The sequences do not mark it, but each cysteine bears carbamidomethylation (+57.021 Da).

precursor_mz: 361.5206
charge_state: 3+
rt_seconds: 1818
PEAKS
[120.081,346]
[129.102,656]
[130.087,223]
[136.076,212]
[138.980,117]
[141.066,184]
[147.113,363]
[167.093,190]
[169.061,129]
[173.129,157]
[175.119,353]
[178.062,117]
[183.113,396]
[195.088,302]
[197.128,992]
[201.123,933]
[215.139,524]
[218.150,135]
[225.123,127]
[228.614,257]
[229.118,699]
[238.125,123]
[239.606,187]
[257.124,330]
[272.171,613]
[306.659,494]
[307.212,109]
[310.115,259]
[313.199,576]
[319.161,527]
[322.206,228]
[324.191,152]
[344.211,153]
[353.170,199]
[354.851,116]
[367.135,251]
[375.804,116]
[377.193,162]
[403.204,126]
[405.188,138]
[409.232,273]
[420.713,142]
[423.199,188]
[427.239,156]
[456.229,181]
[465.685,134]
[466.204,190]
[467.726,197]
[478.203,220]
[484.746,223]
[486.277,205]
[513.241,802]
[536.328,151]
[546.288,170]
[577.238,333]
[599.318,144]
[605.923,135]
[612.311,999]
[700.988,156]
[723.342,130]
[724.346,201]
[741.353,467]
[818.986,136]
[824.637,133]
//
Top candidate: ELVEVGHGDK, probability 99%
Modified residues: none
Explained intensity: 38%
Bonds covered: 7 of 9
Neutral mass: 1081.540 Da
Order taken from the database: E1-L2, G8-D9
Annotation:
ion	m/z
y1	147.113
y3	319.161
y4(2+)	228.614
y5	513.241
y5(2+)	257.124
y6	612.311
y6(2+)	306.659
y7	741.353
y8(2+)	420.713
y1-H2O	129.102
y1-NH3	130.087
y7-H2O	723.342
b2-H2O	225.123
b3-H2O	324.191
a2	215.139
internal HGD	310.115
internal GHGD	367.135
internal EVGH	423.199

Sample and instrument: Proteins were subjected to digestion with trypsin. Recorded on Q Exactive HF.